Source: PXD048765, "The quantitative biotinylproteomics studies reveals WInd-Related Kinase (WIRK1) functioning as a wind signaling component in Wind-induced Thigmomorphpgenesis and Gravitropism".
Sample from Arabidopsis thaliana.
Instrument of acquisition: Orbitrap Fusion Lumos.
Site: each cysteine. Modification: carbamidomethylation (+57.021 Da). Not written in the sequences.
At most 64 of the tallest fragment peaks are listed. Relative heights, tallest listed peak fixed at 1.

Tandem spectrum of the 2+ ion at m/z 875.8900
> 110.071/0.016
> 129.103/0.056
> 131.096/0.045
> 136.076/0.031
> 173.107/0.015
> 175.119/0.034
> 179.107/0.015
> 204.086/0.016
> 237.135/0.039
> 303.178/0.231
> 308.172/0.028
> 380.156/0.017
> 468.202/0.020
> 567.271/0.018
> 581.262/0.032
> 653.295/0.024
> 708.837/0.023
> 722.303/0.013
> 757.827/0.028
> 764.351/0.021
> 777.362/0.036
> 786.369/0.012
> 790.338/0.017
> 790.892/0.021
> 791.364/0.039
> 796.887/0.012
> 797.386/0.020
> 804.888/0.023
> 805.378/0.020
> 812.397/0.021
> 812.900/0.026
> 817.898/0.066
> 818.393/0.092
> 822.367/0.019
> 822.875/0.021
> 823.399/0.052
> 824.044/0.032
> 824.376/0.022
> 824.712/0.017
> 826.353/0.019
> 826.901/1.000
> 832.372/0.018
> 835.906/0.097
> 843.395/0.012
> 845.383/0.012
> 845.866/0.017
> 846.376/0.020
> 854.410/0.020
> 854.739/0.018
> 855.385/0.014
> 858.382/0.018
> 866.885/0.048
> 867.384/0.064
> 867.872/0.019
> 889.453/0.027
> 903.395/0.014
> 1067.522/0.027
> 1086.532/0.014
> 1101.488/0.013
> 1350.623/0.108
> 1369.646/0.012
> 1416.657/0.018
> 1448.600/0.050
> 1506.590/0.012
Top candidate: VHACVGGT(ph)SVREDQR (75%); else VHACVGGTS(ph)VREDQR (25%)
Neutral mass: 1749.765 Da
Peak identities under the best match: imm H at 110.071, y1 at 175.119, b2 at 237.135, y2 at 303.178, b3 at 308.172, b4 at 468.202, b5 at 567.271, y13-H3PO4++ at 708.837, y12++ at 722.303, y13++ at 757.827, b8-H3PO4 at 764.351, y14-H3PO4++ at 777.362, y14++ at 826.353, precursor-H3PO4++ at 826.901, precursor-H2O++ at 866.885, precursor-NH3++ at 867.384, precursor-NH3++ isotope at 867.872, y7 at 889.453, y10-H3PO4 at 1086.532, b13-H3PO4 at 1350.623, y13-H3PO4 at 1416.657, b13 at 1448.600